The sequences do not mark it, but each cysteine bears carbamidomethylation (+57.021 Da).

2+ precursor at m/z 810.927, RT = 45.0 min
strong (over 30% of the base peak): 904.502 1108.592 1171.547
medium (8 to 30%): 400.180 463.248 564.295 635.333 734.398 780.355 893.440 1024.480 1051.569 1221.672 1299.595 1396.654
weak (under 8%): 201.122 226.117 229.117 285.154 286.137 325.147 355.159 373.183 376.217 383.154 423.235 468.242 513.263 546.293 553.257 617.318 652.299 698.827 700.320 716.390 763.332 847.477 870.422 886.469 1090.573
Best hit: DLGNLGFGLVATSGTAK
P(correct): 0.99
PTMs: none; Bonds covered: 12 of 16; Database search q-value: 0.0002; Protein match: Carbamoyl phosphate synthase arginine-specific large chain, chloroplastic (PPAR00522_LOCUS9383, A0A7S0YCQ4); Residues the ladder does not order: D1-L2, G14-K17
What each peak is: 201.122 a2, 229.117 b2, 285.154 internal LGN, 286.137 b3, 376.217 y4, 383.154 b4-NH3, 400.180 b4, 463.248 y5, 513.263 b5, 553.257 b6-NH3, 564.295 y6, 617.318 y7-H2O, 635.333 y7, 700.320 b7-NH3, 716.390 y8-H2O, 734.398 y8, 847.477 y9, 870.422 b9-NH3, 904.502 y10, 1051.569 y11, 1090.573 y12-H2O, 1108.592 y12, 1221.672 y13

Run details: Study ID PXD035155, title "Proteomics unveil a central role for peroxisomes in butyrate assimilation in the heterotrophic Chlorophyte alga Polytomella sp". The sample was sourced from Polytomella sp. SAG 198.80. Recorded for this sample: strain: SAG 198.80; material: cells; medium: HAP medium with acetate (1 gC/L); time: exponential growth phase. Protein digestion was performed with trypsin. The instrument used was Q Exactive HF.